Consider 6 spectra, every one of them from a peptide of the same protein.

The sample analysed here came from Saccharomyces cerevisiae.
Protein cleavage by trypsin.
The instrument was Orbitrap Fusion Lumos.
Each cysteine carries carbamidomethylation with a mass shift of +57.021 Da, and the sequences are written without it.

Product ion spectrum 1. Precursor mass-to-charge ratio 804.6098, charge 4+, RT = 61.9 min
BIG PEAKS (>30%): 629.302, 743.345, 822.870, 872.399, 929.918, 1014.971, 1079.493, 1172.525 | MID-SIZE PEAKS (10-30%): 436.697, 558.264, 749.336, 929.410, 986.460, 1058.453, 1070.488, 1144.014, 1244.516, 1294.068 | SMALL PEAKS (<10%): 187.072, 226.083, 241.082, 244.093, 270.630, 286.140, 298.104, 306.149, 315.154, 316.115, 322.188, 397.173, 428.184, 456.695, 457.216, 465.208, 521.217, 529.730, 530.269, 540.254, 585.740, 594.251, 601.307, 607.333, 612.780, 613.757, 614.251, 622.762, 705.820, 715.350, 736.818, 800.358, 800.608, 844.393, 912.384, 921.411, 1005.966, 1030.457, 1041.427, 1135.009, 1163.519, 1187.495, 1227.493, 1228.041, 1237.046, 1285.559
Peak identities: 322.188: y2 +FR, 607.333: y4 +RE, 612.780: y9 2+, 705.820: y10 2+ +W, 749.336: y11 2+ +S, 822.870: y12 2+ +F, 929.918: y14 2+ +DV, 986.460: y15 2+ +L, 1014.971: y16 2+ +G, 1079.493: y17 2+ +E, 1144.014: y18 2+ +E, 1172.525: y19 2+ +G, 1237.046: y20 2+ +E, 1294.068: y21 2+ +N, 457.216: b4, 558.264: b5 +T, 629.302: b6 +A, 315.154: b6 2+, 743.345: b7 +N, 436.697: b8 2+ +E, 929.410: b9 +G, 465.208: b9 2+, 1058.453: b10 +E, 529.730: b10 2+, 1187.495: b11 +E, 594.251: b11 2+, 1244.516: b12 +G, 622.762: b12 2+, 736.818: b14 2+ +LD, 921.411: y14-NH3 2+, 1005.966: y16-H2O 2+, 1070.488: y17-H2O 2+, 1135.009: y18-H2O 2+, 1163.519: y19-H2O 2+, 1228.041: y20-H2O 2+, 1285.559: y21-NH3 2+, 540.254: b5-H2O, 270.630: b5-H2O 2+, 306.149: b6-H2O 2+, 428.184: b8-NH3 2+, 912.384: b9-NH3, 456.695: b9-NH3 2+, 1041.427: b10-NH3, 521.217: b10-NH3 2+, 585.740: b11-NH3 2+, 1227.493: b12-NH3, 613.757: b12-H2O 2+, 614.251: b12-NH3 2+, 530.269: a5, 601.307: a6, 715.350: a7, 1030.457: a10, 800.358: parent-NH3 4+, 187.072: internal EG, 226.083: internal NE-H2O, 244.093: internal NE, 286.140: internal GLD, 298.104: internal EGE-H2O, 316.115: internal EGE, 800.608: parent-NH3 4+ isotope
Proposed peptide: REGNTANEGEEGLDVFSWTEEEEREFR
Probability: 99%

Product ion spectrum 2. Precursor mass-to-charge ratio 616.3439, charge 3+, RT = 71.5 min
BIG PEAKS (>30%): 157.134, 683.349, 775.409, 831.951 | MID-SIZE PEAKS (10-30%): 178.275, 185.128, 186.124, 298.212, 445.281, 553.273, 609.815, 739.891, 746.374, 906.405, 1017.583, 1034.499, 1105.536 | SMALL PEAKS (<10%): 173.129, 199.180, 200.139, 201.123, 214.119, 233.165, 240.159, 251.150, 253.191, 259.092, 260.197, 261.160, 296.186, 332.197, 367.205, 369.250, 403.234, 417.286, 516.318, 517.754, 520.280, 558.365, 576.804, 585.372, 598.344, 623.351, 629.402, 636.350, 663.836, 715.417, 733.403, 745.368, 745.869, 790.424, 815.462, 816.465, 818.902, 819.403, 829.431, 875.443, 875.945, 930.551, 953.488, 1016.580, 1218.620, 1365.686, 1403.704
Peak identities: 260.197: y2 +LK, 520.280: y4 +EM, 746.374: y6 +PE, 906.405: y7 +C, 1034.499: y8 +K, 517.754: y8 2+, 1105.536: y9 +A, 553.273: y9 2+, 1218.620: y10 +L, 609.815: y10 2+, 1365.686: y11 +F, 683.349: y11 2+, 739.891: y12 2+ +L, 775.409: y13 2+ +A, 831.951: y14 2+ +L, 185.128: b2 +AI, 298.212: b3 +L, 369.250: b4 +A, 629.402: b6 +LF, 157.134: a2, 200.139: internal AK, 233.165: internal LF-CO, 259.092: internal EE, 261.160: internal LF, 332.197: internal ALF, 445.281: internal LALF
Proposed peptide: AILALFLAKCPEEMLK
Probability: 99%

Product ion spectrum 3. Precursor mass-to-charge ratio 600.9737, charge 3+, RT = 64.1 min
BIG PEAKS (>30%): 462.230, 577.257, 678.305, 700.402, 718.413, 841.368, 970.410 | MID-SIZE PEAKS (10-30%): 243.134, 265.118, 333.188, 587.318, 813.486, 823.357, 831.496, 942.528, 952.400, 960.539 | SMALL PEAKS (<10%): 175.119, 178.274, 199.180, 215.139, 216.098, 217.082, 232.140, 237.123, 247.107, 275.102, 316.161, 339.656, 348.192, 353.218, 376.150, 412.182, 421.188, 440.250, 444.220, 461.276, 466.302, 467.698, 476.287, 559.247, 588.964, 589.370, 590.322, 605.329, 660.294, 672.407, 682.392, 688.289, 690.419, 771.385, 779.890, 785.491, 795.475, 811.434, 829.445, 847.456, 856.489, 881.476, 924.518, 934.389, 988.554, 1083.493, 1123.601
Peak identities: 175.119: y1 +R, 232.140: y2 +G, 333.188: y3 +T, 462.230: y4 +E, 577.257: y5 +D, 678.305: y6 +T, 339.656: y6 2+, 841.368: y7 +Y, 421.188: y7 2+, 970.410: y8 +E, 1083.493: y9 +L, 779.890: y13 2+, 243.134: b2 +EL, 605.329: b5 +KSF, 718.413: b6 +L, 831.496: b7 +L, 960.539: b8 +E, 1123.601: b9 +Y, 316.161: y3-NH3, 444.220: y4-H2O, 559.247: y5-H2O, 660.294: y6-H2O, 823.357: y7-H2O, 412.182: y7-H2O 2+, 952.400: y8-H2O, 353.218: b3-H2O, 440.250: b4-H2O, 587.318: b5-H2O, 700.402: b6-H2O, 813.486: b7-H2O, 942.528: b8-H2O, 215.139: a2, 690.419: a6, 217.082: internal TD, 237.123: internal YT-CO, 247.107: internal YT-H2O, 265.118: internal YT, 348.192: internal SFL, 461.276: internal SFLL, 476.287: internal LKSF
Proposed peptide: ELKSFLLEYTDETGR
Probability: 99%

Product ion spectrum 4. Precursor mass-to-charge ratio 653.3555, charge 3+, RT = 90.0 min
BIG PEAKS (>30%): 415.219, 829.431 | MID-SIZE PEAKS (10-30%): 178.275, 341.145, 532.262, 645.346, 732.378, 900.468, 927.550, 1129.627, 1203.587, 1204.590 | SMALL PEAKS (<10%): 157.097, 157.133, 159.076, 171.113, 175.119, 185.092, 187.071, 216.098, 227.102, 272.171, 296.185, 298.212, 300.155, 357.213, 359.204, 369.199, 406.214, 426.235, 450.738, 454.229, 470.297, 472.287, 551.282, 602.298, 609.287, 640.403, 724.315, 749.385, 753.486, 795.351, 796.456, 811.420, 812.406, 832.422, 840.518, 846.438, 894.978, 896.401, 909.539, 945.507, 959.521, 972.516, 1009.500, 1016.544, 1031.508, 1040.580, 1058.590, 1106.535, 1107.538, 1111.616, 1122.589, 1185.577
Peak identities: 175.119: y1 +R, 369.199: y3 +GH, 532.262: y4 +Y, 645.346: y5 +I, 732.378: y6 +S, 829.431: y7 +P, 415.219: y7 2+, 900.468: y8 +A, 450.738: y8 2+, 1031.508: y9 +M, 171.113: b2 +GI, 640.403: b6, 753.486: b7 +I, 840.518: b8 +S, 927.550: b9 +S, 1058.590: b10 +M, 1129.627: b11 +A, 811.420: y7-H2O, 812.406: y7-NH3, 406.214: y7-H2O 2+, 909.539: b9-H2O, 1040.580: b10-H2O, 1111.616: b11-H2O, 157.097: internal PS-CO, 185.092: internal PS, 357.213: internal IDK, 470.297: internal IIDK
Proposed peptide: GIIDKIISSMAPSIYGHR
Probability: 99%
Looks chimeric with: DAIPENLPPLTADFAEDK (3+), giving 187.071: b2, 300.155: b3, 609.287: y5, 724.315: y6, 795.351: y7, 896.401: y8, 1106.535: y10, 1203.587: y11

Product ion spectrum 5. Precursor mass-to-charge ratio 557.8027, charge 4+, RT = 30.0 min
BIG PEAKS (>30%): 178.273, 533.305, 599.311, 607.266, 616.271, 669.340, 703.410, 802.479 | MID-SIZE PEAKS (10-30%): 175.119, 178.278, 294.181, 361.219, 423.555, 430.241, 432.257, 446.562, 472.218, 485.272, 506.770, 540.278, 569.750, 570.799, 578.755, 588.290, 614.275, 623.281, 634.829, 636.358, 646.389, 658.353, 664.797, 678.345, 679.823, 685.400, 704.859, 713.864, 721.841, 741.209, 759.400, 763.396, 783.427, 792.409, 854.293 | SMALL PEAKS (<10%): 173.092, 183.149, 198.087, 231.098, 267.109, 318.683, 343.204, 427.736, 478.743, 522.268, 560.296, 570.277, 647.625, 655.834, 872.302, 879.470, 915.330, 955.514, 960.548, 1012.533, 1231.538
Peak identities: 175.119: y1 +R, 361.219: y3 +SV, 432.257: y4 +A, 533.305: y5 +T, 646.389: y6 +L, 703.410: y7 +G, 802.479: y8 +V, 960.548: y10 +SA, 173.092: b2 +TA, 636.358: b6, 318.683: b6 2+, 783.427: b7 +F, 427.736: b8 2+ +A, 955.514: b9 +T, 1012.533: b10 +G, 506.770: b10 2+, 570.799: b11 2+ +Q, 599.311: b12 2+ +G, 634.829: b13 2+ +A, 423.555: b13 3+, 678.345: b14 2+ +S, 713.864: b15 2+ +A, 763.396: b16 2+ +V, 685.400: y7-H2O, 669.340: b14-H2O 2+, 704.859: b15-H2O 2+
Proposed peptide: TAHRAVFATGQGASAVGLTASVR
Probability: 99%

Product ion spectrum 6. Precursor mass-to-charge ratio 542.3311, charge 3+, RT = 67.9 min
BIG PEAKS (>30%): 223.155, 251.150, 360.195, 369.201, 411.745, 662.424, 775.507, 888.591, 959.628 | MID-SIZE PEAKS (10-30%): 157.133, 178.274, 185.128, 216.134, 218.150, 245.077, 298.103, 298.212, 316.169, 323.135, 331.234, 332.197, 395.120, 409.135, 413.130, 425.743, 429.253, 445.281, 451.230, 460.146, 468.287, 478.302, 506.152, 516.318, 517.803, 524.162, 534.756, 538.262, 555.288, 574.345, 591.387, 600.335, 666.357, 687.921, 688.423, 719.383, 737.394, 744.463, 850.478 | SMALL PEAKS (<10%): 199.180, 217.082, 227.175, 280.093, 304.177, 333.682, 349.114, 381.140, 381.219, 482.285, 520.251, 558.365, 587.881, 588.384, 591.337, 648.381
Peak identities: 218.150: y2 +AK, 331.234: y3 +L, 478.302: y4 +F, 591.387: y5 +L, 662.424: y6 +A, 775.507: y7 +L, 888.591: y8 +I, 959.628: y9 +A, 587.881: y11 2+ +SK, 687.921: y13 2+ +AE, 744.463: y14 2+ +L, 251.150: b2 +HL, 451.230: b4 +AE, 538.262: b5 +S, 666.357: b6 +K, 333.682: b6 2+, 737.394: b7 +A, 369.201: b7 2+, 850.478: b8 +I, 425.743: b8 2+, 482.285: b9 2+ +L, 517.803: b10 2+ +A, 574.345: b11 2+ +L, 304.177: b3-H2O, 520.251: b5-H2O, 719.383: b7-H2O, 360.195: b7-H2O 2+, 223.155: a2, 157.133: internal LA-CO, 185.128: internal LA, 199.180: internal IL-CO, 216.134: internal SK, 217.082: internal ES, 227.175: internal IL, 298.212: internal AIL, 332.197: internal ALF, 445.281: internal LALF, 588.384: y11 2+ isotope, 688.423: y13 2+ isotope
Proposed peptide: HLAESKAILALFLAK
Probability: 99%

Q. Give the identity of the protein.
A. DNA replication licensing factor MCM2 (MCM2, P29469).

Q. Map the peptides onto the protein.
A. ELKSFLLEYTDETGR (210-224), HLAESKAILALFLAK (248-262), AILALFLAKCPEEMLK (254-269), REGNTANEGEEGLDVFSWTEEEEREFR (459-485), GIIDKIISSMAPSIYGHR (492-509), TAHRAVFATGQGASAVGLTASVR (559-581).

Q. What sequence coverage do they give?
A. The peptides include 105 of the 868 residues of the protein (12%).